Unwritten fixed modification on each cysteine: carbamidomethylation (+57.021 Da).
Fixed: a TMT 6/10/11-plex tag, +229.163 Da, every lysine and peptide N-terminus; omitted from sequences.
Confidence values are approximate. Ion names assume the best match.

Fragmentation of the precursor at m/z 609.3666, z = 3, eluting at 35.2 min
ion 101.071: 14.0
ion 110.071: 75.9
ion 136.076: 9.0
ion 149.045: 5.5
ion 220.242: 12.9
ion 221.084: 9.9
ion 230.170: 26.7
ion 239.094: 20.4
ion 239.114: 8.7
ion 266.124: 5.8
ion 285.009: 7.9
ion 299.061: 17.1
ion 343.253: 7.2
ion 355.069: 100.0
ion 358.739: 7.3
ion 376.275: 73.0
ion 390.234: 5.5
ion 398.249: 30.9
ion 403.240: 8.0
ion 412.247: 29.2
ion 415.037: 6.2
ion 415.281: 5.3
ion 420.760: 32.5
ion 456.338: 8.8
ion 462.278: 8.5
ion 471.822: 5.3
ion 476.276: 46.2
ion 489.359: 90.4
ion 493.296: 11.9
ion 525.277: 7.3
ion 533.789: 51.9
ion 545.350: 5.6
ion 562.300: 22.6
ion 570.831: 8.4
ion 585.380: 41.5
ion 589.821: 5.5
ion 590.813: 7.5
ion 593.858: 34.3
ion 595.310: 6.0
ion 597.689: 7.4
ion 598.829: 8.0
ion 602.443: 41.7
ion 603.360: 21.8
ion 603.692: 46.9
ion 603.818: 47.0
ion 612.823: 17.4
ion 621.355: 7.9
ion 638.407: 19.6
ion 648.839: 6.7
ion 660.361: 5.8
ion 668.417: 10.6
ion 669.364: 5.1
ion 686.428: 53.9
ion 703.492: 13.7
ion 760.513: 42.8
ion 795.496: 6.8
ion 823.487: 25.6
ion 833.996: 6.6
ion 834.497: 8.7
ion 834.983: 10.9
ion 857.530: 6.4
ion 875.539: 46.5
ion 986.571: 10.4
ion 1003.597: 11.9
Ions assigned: 376.275 y1, 489.359 y2, 602.443 y3, 703.492 y4, 760.513 y5, 875.539 y6, 1003.597 y7, 570.831 y8²⁺, 621.355 y9²⁺, 343.253 b1, 456.338 b2, 585.380 b3, 686.428 b4, 823.487 b5, 412.247 b5²⁺, 476.276 b6²⁺, 533.789 b7²⁺, 562.300 b8²⁺, 612.823 b9²⁺, 669.364 b10²⁺, 857.530 y6-H2O, 986.571 y7-NH3, 493.296 y7-H2O²⁺, 668.417 b4-H2O, 403.240 b5-H2O²⁺, 525.277 b7-NH3²⁺, 603.818 b9-H2O²⁺, 660.361 b10-H2O²⁺, 795.496 a5, 603.360 parent-H2O³⁺, 603.692 parent-NH3³⁺, 239.114 internal-TH, 266.124 internal-HQ, 101.071 imm. Q, 110.071 imm. H, 230.170 cleaved tag
Candidate: LLETHQDGTILK 0.99
Modifications: only the fixed ones; Calculated mass: 1825.0715 Da; Precursor mass error: +3.5 ppm; Bond coverage: 11 of 11; From protein: HEAT repeat domain-containing protein (DQK91_12870, A0A6P1ZFV3)

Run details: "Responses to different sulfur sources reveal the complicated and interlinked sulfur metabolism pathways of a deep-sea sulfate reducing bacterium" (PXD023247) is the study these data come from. Source organism: Oceanidesulfovibrio marinus. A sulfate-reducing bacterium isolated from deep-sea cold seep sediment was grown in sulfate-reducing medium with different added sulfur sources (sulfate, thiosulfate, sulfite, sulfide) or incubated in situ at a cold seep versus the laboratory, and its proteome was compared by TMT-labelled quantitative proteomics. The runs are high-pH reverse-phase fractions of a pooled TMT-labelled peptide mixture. Conditions of this sample: run type: fraction series; strain: CS1; material: cells. Digest: trypsin. Measured on Q Exactive Plus (HCD).